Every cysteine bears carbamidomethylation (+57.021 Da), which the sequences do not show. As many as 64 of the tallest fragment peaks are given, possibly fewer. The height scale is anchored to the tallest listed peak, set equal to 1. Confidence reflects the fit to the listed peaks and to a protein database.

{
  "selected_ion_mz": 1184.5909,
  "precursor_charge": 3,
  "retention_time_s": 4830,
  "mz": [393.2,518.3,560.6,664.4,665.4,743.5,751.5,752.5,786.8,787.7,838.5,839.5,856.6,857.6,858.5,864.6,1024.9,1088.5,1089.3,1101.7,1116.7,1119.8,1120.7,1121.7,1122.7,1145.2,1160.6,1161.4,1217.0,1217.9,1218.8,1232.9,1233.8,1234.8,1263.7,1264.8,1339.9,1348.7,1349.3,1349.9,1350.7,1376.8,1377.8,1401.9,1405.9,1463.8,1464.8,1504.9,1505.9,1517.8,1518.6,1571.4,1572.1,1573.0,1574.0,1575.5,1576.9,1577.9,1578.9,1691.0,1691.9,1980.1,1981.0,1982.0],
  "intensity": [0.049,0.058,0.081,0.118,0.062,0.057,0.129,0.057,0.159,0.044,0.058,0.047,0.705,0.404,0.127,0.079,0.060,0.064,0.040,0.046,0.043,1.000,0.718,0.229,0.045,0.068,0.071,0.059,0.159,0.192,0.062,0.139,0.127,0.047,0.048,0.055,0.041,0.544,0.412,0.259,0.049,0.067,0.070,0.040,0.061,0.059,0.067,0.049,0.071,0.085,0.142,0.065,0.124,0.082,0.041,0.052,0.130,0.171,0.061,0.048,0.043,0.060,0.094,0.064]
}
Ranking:
* GIMTDPQLPYFLQ[Deamidated]WDSSPELLPSALSGTISMR | leaning
Labelled peaks: {"393.2": "y3", "664.4": "y6", "751.5": "y7", "864.6": "y8", "1119.8": "y11", "560.6": "y11^2", "1232.9": "y12", "1572.1": "y15", "786.8": "y15^2", "1145.2": "y21^2", "1348.7": "y24^2", "1517.8": "y27^2", "1575.5": "y28^2", "518.3": "b5", "743.5": "b7", "856.6": "b8", "1116.7": "b10", "1263.7": "b11", "1376.8": "b12", "1505.9": "b13", "1981.0": "b17", "1160.6": "b20^2", "1217.0": "b21^2", "1101.7": "y11-18", "1339.9": "y24-18^2", "838.5": "b8-18", "665.4": "y6 iso1", "752.5": "y7 iso1", "857.6": "b8 iso1", "1120.7": "y11 iso1", "1233.8": "y12 iso1", "1377.8": "b12 iso1", "1573.0": "y15 iso1", "1982.0": "b17 iso1"}

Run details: The material is from Cutibacterium granulosum DSM 20700. Protein digestion was performed with trypsin. For these measurements the instrument was Orbitrap Fusion Lumos and fragmentation was done by CID. Fragment masses are of low resolution, good to about 0.5 m/z.